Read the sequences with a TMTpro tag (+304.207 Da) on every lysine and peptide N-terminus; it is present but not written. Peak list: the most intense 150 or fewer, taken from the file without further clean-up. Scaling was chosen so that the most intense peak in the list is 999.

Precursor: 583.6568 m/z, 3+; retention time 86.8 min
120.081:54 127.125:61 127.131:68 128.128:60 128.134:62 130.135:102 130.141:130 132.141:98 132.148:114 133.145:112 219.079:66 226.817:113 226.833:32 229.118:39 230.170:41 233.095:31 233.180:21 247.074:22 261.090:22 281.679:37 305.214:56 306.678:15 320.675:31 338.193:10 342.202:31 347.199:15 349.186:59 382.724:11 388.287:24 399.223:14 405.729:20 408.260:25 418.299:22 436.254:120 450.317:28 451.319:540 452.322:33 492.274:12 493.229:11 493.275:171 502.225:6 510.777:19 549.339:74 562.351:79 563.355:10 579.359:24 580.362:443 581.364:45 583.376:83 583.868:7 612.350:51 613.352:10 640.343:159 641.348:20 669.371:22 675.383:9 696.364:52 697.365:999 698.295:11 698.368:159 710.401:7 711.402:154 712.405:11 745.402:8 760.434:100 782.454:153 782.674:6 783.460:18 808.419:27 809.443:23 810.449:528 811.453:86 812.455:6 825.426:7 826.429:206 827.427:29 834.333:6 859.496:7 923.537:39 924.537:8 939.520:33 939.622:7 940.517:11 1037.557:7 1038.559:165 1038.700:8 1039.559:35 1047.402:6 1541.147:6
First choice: MGFGLLDMEK
Confidence in the match: 99%
Monoisotopic mass: 1747.9498 Da
Mass error: -0.7 ppm
Matched intensity: 86%
Cleavages seen: 9 of 9
Protein: Uncharacterized protein (Bd2498, Q6MKA8)
Residues: 46-55
Species: Bdellovibrio bacteriovorus
Precursor neutral mass: 1747.949 Da
Order not shown by the fragments: none
Peak annotations: immonium F at 120.081; tag reporter at 127.125; tag reporter at 127.131; tag reporter at 128.128; tag reporter at 128.134; tag reporter at 130.135; tag reporter at 130.141; tag reporter at 132.141; tag reporter at 132.148; tag reporter at 133.145; internal-DM-CO at 219.079; internal-LD at 229.118; internal-ME-CO at 233.095; internal-DM at 247.074; internal-ME at 261.090; y2-H2O++ at 281.679; cleaved tag at 305.214; internal-LLD at 342.202; y3-H2O++ at 347.199; internal-GLLD at 399.223; a1 at 408.260; b1 at 436.254; y1 at 451.319; y1 M+1 at 452.322; b2 at 493.275; y2-H2O at 562.351; y2-H2O M+1 at 563.355; y2 at 580.362; y2 M+1 at 581.364; a3 at 612.350; a3 M+1 at 613.352; b3 at 640.343; b3 M+1 at 641.348; a4 at 669.371; b4 at 697.365; b4 M+1 at 698.368; y3 at 711.402; y3 M+1 at 712.405; a5 at 782.454; a5 M+1 at 783.460; y4-H2O at 808.419; b5 at 810.449; b5 M+1 at 811.453; b5 M+2 at 812.455; y4 at 826.429; y4 M+1 at 827.427; b6 at 923.537; b6 M+1 at 924.537; y5 at 939.520; y5 M+1 at 940.517; b7 at 1038.559; b7 M+1 at 1039.559

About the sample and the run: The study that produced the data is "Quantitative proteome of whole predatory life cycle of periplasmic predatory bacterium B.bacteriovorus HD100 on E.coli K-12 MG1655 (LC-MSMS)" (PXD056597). The sample under study is from Bdellovibrio bacteriovorus HD100. The sample: strain: HD100 and K-12 MG1655; material: cell pellet; genotype: wild type; medium: Ca/HEPES buffer. Cleaved with trypsin. The measurements were made on Orbitrap Fusion Lumos.